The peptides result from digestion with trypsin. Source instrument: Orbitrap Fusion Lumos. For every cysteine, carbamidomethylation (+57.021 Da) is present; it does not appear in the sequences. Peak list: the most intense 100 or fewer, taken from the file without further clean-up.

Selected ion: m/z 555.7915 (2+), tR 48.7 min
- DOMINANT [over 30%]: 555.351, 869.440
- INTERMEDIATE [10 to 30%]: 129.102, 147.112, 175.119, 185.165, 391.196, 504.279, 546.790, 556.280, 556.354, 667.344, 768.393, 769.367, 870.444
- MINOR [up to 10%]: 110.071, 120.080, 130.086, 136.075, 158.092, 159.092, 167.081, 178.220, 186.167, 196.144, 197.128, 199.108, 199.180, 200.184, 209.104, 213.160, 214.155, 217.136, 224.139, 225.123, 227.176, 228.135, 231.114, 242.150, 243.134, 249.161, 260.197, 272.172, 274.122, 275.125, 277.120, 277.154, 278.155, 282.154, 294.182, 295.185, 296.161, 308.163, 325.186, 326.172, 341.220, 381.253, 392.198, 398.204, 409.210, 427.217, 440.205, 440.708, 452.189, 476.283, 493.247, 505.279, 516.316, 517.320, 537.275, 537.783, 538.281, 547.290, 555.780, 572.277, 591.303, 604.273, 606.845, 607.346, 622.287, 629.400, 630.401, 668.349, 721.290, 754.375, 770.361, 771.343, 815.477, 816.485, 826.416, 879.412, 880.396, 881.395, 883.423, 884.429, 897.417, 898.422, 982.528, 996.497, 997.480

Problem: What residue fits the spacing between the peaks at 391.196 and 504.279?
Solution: gap=113.083; residue=leucine or isoleucine (L/I); residue mass=113.084

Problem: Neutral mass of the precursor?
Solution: Computed: 1109.568 Da. Method: (m/z − 1.00728) × 2.

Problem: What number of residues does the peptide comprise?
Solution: 9 residues long.

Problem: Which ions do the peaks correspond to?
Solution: 175.119 y1 +R, 391.196 y3 +TD, 504.279 y4 +L, 667.344 y5 +Y, 768.393 y6 +T, 869.440 y7 +T, 982.528 y8 +L, 242.150 b2 +QL, 158.092 y1-NH3, 224.139 b2-H2O, 225.123 b2-NH3, 325.186 b3-H2O, 326.172 b3-NH3, 427.217 b4-NH3, 214.155 a2, 546.790 p-H2O 2+, 136.075 imm(Y), 505.279 y4 iso1, 547.290 p-H2O 2+ iso1, 668.349 y5 iso1, 870.444 y7 iso1

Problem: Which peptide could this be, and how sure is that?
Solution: QLTTYLTDR [99%]
Further peaks fit a co-eluting peptide: LVQFETNMK (2+, m/z 555.29): 147.112 y1, 213.160 b2, 278.155 y2, 341.220 b3, 392.198 y3, 493.247 y4, 622.287 y5, 897.417 y7